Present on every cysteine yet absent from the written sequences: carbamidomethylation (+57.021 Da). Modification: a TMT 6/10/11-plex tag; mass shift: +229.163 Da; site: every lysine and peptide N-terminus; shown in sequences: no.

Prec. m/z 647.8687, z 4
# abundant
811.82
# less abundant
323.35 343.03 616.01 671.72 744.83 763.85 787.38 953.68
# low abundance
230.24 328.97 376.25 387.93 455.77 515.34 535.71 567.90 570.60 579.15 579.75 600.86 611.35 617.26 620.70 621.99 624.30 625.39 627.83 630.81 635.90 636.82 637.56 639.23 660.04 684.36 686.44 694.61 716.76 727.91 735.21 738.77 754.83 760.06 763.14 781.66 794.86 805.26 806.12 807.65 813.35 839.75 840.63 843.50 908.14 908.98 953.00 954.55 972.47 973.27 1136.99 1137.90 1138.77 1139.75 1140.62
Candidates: {"PKPECSLAICAEELRK": "confident, 99%"}
Modified residues: only the fixed ones
Molecular formula: C104[13C]12H197N26[15N]3O32S2
Monoisotopic mass: 2587.4435 Da
Explained intensity: 25%
Cleavages seen: 11 of 15
Protein: Phosphoglycerate kinase (PGK, A0SNX2)
Protein positions: 68-83
What each peak is:
* 376.25 = y_1
* 323.35 = y_3^2
* 624.30 = y_8^2
* 660.04 = y_9^2
* 760.06 = y_11^2
* 953.00 = y_14^2
* 684.36 = b_2
* 343.03 = b_2^2
* 781.66 = b_3
* 455.77 = b_4^2
* 671.72 = b_8^2
* 727.91 = b_9^2
* 843.50 = b_11^2
* 908.14 = b_12^2
* 972.47 = b_13^2
* 515.34 = y_2-NH3
* 635.90 = b_7^2 or y_14^3

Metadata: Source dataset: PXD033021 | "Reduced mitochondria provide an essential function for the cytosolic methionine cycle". The sample comes from Paratrimastix pyriformis. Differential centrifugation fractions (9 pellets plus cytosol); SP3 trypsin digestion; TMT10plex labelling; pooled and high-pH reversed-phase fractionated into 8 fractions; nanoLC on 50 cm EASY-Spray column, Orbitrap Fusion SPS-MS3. Proteolytic enzyme: trypsin. Fragmentation was carried out by CID, with Orbitrap Fusion as the instrument. Fragment m/z values are accurate only to about 0.5.